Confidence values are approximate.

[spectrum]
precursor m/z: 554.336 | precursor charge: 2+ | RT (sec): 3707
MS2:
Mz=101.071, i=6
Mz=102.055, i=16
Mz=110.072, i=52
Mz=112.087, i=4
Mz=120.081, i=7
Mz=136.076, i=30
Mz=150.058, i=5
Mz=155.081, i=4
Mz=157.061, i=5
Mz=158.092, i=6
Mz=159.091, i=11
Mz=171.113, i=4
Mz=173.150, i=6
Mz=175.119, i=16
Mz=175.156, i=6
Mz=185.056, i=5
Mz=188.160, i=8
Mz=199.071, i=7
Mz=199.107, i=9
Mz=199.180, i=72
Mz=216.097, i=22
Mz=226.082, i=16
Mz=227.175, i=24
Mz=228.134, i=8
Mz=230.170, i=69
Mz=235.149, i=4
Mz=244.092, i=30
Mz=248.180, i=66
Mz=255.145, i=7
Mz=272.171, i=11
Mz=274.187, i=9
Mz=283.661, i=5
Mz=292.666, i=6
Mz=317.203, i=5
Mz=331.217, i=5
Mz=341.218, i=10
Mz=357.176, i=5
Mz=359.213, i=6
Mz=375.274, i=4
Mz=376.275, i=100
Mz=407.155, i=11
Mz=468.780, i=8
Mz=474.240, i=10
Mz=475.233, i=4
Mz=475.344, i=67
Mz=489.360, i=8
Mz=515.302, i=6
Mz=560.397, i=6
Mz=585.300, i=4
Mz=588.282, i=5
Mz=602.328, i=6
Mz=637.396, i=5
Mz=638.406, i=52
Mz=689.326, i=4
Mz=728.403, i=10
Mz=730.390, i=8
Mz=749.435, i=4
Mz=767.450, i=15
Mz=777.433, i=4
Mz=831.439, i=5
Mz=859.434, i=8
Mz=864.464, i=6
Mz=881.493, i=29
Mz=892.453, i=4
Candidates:
* LINEYVK(tmt), 98%
Calculated mass: 1106.6539 Da
Explained intensity: 60%
Measured neutral mass: 1106.657 Da
Order not shown by the fragments: none
Interpreted peaks:
376.275 → y1 +K(tmt)
475.344 → y2 +V
638.406 → y3 +Y
767.450 → y4 +E
881.493 → y5 +N
227.175 → b2 +LI
341.218 → b3 +N
749.435 → y4-18
864.464 → y5-17
199.180 → a2
216.097 → internal NE-28
226.082 → internal NE-18
228.134 → internal IN
244.092 → internal NE
357.176 → internal INE
407.155 → internal NEY
102.055 → imm(E)
136.076 → imm(Y)
230.170 → tag ion

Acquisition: Source species: Bos taurus. Sample conditions: material: serum. The digesting enzyme was trypsin. The peptides were measured on Q Exactive.